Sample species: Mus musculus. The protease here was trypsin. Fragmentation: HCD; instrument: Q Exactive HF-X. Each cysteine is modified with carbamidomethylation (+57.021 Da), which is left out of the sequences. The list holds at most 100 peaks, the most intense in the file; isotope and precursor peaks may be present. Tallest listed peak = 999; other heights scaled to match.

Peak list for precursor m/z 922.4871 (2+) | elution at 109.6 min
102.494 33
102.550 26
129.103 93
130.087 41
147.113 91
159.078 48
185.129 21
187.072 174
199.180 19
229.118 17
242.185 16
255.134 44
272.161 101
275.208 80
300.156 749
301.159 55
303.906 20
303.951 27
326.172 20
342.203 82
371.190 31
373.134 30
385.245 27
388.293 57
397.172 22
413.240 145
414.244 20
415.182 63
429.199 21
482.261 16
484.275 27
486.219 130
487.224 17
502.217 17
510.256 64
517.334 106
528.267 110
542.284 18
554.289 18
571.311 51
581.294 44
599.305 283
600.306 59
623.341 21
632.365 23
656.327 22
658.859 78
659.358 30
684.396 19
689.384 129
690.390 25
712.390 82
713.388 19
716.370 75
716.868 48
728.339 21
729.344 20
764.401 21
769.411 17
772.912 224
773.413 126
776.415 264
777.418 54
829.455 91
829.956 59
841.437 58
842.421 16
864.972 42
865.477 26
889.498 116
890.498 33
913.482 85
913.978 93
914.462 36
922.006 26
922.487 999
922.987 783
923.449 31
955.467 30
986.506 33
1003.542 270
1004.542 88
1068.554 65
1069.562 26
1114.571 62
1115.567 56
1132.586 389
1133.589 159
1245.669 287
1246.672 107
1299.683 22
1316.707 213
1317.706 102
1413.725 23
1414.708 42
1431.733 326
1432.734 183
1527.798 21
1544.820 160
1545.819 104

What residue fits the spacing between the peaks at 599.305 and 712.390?
The step is 113.085; leucine or isoleucine (L/I) has residue mass 113.084 and matches it.

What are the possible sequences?
DAILDALENLSGDELKK
Certainty: near certain, 99%
Competing matches: none

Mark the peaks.
y_1-H2O at 129.103 | y_1-NH3 at 130.087 | y_1 at 147.113 | a_2 at 159.078 | int(AI) at 185.129 | b_2 at 187.072 | int(LD) at 229.118 | int(LK) at 242.185 | a_3 at 272.161 | y_2 at 275.208 | b_3 at 300.156 | b_3 isotope at 301.159 | int(ILD) at 342.203 | a_4 at 385.245 | y_3 at 388.293 | b_4 at 413.240 | b_4 isotope at 414.244 | int(GDEL) at 415.182 | int(DALE) at 429.199 | b_5-H2O at 510.256 | y_4 at 517.334 | b_5 at 528.267 | a_6 at 571.311 | b_6-H2O at 581.294 | b_6 at 599.305 | b_6 isotope at 600.306 | y_11^2 at 623.341 | y_5 at 632.365 | y_12^2 at 658.859 | y_12^2 isotope at 659.358 | a_7 at 684.396 | y_6 at 689.384 | y_6 isotope at 690.390 | b_7 at 712.390 | b_7 isotope at 713.388 | y_13^2 at 716.370 | y_13^2 isotope at 716.868 | y_14-NH3^2 at 764.401 | y_14^2 at 772.912 | y_14^2 isotope at 773.413 | y_7 at 776.415 | y_7 isotope at 777.418 | y_15^2 at 829.455 | y_15^2 isotope at 829.956 | b_8 at 841.437 | y_16^2 at 864.972 | y_16^2 isotope at 865.477 | y_8 at 889.498 | y_8 isotope at 890.498 | p-H2O^2 at 913.482 | p-H2O^2 isotope at 913.978 | p^2 at 922.487 | p^2 isotope at 922.987 | b_9 at 955.467 | y_9 at 1003.542 | y_9 isotope at 1004.542 | b_10 at 1068.554 | b_10 isotope at 1069.562 | y_10-H2O at 1114.571 | y_10-H2O isotope at 1115.567 | y_10 at 1132.586 | y_10 isotope at 1133.589 | y_11 at 1245.669 | y_11 isotope at 1246.672 | y_12-NH3 at 1299.683 | y_12 at 1316.707 | y_12 isotope at 1317.706 | y_13-H2O at 1413.725 | y_13-NH3 at 1414.708 | y_13 at 1431.733 | y_13 isotope at 1432.734 | y_14-NH3 at 1527.798 | y_14 at 1544.820 | y_14 isotope at 1545.819

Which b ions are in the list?
b2, b3, b4, b5, b6, b7, b8, b9 and b10.